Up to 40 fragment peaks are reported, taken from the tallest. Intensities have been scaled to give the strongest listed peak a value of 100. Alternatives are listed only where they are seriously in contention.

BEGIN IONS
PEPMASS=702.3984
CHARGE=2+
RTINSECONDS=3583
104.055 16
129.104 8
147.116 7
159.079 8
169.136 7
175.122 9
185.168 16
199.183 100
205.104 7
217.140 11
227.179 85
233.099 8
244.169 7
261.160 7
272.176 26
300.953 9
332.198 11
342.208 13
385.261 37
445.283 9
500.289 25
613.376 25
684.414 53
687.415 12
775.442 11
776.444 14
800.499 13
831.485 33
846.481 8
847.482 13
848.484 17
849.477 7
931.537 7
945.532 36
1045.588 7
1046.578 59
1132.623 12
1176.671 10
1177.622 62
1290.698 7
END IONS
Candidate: ILMTNFAIDLPR
Match probability: 99%
Runners-up: n/a
Modifications: none; Theoretical neutral mass: 1402.7643 Da; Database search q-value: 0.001; Protein match: Antitermination protein BlgG (CNY62_04790, A0A1D2KK67); Protein positions: 141-152; Precursor neutral mass: 1402.782 Da; Residues the ladder does not order: none
What each peak is:
* 175.12 = y1+
* 272.18 = y2+
* 385.26 = y3+
* 500.29 = y4+
* 613.38 = y5+
* 684.41 = y6+
* 831.49 = y7+
* 945.53 = y8+
* 1046.58 = y9+
* 1177.62 = y10+
* 1290.70 = y11+
* 227.18 = b2+
* 1132.62 = b10+
* 199.18 = a2+
* 205.10 = internal MT-CO
* 233.10 = internal MT
* 342.21 = internal IDL
* 104.06 = immonium M

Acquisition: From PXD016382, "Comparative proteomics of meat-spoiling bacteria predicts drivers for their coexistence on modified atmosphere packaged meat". Sample details: material: bacterial cells; medium: meat simulation medium; time: exponential growth phase. The sample was digested using trypsin. Peptides were fragmented with HCD and the spectra were recorded on Q Exactive HF-X.